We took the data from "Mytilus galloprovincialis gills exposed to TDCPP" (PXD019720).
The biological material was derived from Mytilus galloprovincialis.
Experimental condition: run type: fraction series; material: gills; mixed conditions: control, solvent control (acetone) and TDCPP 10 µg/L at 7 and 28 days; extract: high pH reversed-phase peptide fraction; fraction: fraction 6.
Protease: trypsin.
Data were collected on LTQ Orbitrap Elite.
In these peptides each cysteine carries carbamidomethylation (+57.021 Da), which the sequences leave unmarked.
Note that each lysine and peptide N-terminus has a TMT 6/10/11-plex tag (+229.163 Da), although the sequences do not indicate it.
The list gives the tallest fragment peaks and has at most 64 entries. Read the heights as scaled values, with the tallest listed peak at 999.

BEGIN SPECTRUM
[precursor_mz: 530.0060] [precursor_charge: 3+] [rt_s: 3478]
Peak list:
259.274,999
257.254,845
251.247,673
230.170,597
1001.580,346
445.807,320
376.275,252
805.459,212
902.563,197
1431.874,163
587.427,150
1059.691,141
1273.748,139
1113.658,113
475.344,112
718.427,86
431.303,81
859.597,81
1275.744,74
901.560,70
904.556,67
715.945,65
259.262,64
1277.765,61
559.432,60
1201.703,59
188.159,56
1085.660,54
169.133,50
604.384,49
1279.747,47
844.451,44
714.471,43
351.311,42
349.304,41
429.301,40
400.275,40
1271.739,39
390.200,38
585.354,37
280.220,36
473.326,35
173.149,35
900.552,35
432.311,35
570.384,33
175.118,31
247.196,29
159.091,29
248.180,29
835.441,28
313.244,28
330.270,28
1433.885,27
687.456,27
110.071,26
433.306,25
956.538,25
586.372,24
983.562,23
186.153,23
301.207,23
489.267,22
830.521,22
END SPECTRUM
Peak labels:
y1+ +K: 376.275
y2+ +V: 475.344
y3+ +E: 604.384
y4+ +N: 718.427
y5+ +S: 805.459
y7+ +PV: 1001.580
b1+ +K: 587.427
b6+: 1113.658
y3-H2O+: 586.372
y7-H2O+: 983.562
a1+: 559.432
intact tag: 230.170
Top hit: KPVSNEVK
Estimated probability: 99%
Modified residues: only the fixed ones; Calculated monoisotopic mass: 1586.9964 Da; Organism: Mytilus galloprovincialis; Precursor neutral mass: 1586.996 Da